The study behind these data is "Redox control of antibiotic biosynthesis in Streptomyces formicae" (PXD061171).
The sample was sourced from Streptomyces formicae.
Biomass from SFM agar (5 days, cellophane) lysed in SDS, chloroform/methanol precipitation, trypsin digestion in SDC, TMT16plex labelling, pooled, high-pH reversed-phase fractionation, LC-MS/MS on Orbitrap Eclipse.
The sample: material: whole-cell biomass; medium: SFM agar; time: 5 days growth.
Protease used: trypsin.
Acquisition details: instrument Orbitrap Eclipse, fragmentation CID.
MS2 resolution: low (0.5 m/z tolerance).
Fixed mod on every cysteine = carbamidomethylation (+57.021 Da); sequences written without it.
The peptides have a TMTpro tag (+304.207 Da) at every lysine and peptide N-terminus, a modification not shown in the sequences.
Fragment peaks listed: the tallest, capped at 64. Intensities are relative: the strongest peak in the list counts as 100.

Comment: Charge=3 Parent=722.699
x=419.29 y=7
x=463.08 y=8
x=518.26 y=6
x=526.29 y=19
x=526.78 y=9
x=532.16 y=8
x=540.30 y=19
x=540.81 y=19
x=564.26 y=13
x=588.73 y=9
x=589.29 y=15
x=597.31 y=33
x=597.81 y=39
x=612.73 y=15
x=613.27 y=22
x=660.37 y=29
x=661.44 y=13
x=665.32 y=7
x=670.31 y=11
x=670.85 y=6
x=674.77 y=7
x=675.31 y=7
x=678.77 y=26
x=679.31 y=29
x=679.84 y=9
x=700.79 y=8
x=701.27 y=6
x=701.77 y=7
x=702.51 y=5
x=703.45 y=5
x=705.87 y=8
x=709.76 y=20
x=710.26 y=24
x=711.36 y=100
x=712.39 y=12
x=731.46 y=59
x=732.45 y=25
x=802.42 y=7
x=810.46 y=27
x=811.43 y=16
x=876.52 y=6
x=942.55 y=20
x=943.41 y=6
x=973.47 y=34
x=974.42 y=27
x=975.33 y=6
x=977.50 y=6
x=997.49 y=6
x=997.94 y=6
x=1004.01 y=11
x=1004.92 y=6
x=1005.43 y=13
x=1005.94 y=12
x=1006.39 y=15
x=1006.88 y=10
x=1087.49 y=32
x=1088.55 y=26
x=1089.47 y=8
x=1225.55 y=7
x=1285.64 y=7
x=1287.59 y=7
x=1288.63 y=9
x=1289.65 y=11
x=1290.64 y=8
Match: NIGAAPNHNYVFTQCR (0.99)
Formula: C88[13C]7H145N27[15N]2O27S
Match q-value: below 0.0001
Species: Streptomyces formicae
Order taken from the database: I2-G3, P6-N7, Q14-R16
Peak labels:
x=419.29 y=7 [b1]
x=463.08 y=8 [y3]
x=518.26 y=6 [n/a]
x=526.29 y=19 [n/a]
x=526.78 y=9 [y13 3+]
x=532.16 y=8 [n/a]
x=540.30 y=19 [b8 2+]
x=540.81 y=19 [n/a]
x=564.26 y=13 [y4]
x=588.73 y=9 [n/a]
x=589.29 y=15 [b3]
x=597.31 y=33 [n/a]
x=597.81 y=39 [b9 2+]
x=612.73 y=15 [n/a]
x=613.27 y=22 [y9 2+]
x=660.37 y=29 [b4]
x=661.44 y=13 [b4 iso1]
x=665.32 y=7 [n/a]
x=670.31 y=11 [n/a]
x=670.85 y=6 [n/a]
x=674.77 y=7 [n/a]
x=675.31 y=7 [n/a]
x=678.77 y=26 [n/a]
x=679.31 y=29 [b10 2+]
x=679.84 y=9 [n/a]
x=700.79 y=8 [n/a]
x=701.27 y=6 [n/a]
x=701.77 y=7 [n/a]
x=702.51 y=5 [n/a]
x=703.45 y=5 [n/a]
x=705.87 y=8 [n/a]
x=709.76 y=20 [n/a]
x=710.26 y=24 [n/a]
x=711.36 y=100 [y5]
x=712.39 y=12 [y5 iso1]
x=731.46 y=59 [b5]
x=732.45 y=25 [b5 iso1]
x=802.42 y=7 [b12 2+]
x=810.46 y=27 [y6 or b6-H2O]
x=811.43 y=16 [n/a]
x=876.52 y=6 [n/a]
x=942.55 y=20 [b7]
x=943.41 y=6 [b7 iso1]
x=973.47 y=34 [y7]
x=974.42 y=27 [n/a]
x=975.33 y=6 [n/a]
x=977.50 y=6 [n/a]
x=997.49 y=6 [n/a]
x=997.94 y=6 [n/a]
x=1004.01 y=11 [n/a]
x=1004.92 y=6 [n/a]
x=1005.43 y=13 [n/a]
x=1005.94 y=12 [n/a]
x=1006.39 y=15 [n/a]
x=1006.88 y=10 [n/a]
x=1087.49 y=32 [y8]
x=1088.55 y=26 [y8 iso1]
x=1089.47 y=8 [n/a]
x=1225.55 y=7 [n/a]
x=1285.64 y=7 [n/a]
x=1287.59 y=7 [n/a]
x=1288.63 y=9 [n/a]
x=1289.65 y=11 [n/a]
x=1290.64 y=8 [n/a]